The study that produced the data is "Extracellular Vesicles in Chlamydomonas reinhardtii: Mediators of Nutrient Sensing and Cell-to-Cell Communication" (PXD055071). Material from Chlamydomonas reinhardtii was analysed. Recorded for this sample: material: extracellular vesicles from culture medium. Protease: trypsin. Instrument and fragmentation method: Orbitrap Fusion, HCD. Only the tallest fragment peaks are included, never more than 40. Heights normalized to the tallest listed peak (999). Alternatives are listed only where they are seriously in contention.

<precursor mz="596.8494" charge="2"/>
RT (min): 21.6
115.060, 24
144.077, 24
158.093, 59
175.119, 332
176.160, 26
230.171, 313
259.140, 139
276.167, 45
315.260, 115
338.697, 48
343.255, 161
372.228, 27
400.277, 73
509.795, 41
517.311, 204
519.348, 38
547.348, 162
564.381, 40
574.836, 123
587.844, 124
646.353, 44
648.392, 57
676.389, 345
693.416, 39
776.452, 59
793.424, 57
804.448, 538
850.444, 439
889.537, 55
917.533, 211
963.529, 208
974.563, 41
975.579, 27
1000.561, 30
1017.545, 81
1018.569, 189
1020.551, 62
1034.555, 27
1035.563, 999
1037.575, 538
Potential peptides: {"(+229.16)-LGFEQITR": "high, 99%"}
Mods: a TMT 6/10/11-plex tag on the N-terminus
Calculated mass: 1191.6815 Da
Error: +2.3 ppm
Matched intensity: 59%
Labelled peaks:
115.060, 24 "?"
144.077, 24 "?"
158.093, 59 "y_1-NH3"
175.119, 332 "y_1"
176.160, 26 "?"
230.171, 313 "tag ion"
259.140, 139 "y_2-NH3"
276.167, 45 "y_2"
315.260, 115 "a_1"
338.697, 48 "?"
343.255, 161 "b_1"
372.228, 27 "y_3-NH3"
400.277, 73 "b_2"
509.795, 41 "?"
517.311, 204 "y_4"
519.348, 38 "a_3"
547.348, 162 "b_3"
564.381, 40 "?"
574.836, 123 "?"
587.844, 124 "p-H2O++"
646.353, 44 "y_5"
648.392, 57 "a_4"
676.389, 345 "b_4"
693.416, 39 "?"
776.452, 59 "a_5"
793.424, 57 "y_6"
804.448, 538 "b_5"
850.444, 439 "y_7"
889.537, 55 "a_6"
917.533, 211 "b_6"
963.529, 208 "?"
974.563, 41 "?"
975.579, 27 "?"
1000.561, 30 "b_7-H2O"
1017.545, 81 "?"
1018.569, 189 "?"
1020.551, 62 "?"
1034.555, 27 "?"
1035.563, 999 "?"
1037.575, 538 "?"